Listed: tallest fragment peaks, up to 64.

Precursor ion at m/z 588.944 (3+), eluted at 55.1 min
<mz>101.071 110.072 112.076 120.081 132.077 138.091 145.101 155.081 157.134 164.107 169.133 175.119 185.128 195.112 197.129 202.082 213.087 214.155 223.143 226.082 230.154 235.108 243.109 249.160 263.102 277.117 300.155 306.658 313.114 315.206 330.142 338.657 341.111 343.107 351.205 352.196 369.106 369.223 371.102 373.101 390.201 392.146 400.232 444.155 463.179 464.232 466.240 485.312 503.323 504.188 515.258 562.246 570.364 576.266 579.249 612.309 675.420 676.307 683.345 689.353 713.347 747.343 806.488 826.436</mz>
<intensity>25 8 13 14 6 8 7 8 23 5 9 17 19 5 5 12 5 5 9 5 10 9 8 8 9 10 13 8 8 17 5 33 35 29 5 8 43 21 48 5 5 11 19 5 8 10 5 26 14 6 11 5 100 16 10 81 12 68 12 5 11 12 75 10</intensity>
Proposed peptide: no reliable match

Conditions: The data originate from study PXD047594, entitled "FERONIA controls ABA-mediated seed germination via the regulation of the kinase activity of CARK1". The sample comes from Arabidopsis thaliana. Enzymatic digestion was performed using trypsin. For these measurements the instrument was Q Exactive HF and fragmentation was done by HCD.